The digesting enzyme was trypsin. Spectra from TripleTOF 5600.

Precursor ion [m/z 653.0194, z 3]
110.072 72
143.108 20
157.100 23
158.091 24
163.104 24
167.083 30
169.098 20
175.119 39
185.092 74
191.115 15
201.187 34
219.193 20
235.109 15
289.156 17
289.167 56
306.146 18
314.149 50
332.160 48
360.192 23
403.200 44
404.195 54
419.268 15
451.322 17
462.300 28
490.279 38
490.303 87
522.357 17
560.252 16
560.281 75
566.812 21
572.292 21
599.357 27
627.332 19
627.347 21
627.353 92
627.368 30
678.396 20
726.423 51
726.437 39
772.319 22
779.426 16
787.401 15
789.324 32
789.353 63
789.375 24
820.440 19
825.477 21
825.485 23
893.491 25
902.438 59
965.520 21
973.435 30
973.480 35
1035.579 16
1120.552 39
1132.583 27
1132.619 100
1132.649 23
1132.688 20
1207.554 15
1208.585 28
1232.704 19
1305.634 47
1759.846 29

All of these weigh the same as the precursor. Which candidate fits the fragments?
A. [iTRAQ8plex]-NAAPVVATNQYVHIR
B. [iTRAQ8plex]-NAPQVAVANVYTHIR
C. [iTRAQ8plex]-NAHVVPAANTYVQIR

C, peptide [iTRAQ8plex]-NAHVVPAANTYVQIR.

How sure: confident
Assignments: 175.119 y1 | 678.396 y5 | 893.491 y7 | 1132.619 y10 | 566.812 y10^2 | 627.353 b3 | 726.423 b4 | 825.485 b5 | 158.091 y1-17 | 462.300 a2 | 599.357 a3 | 110.072 imm H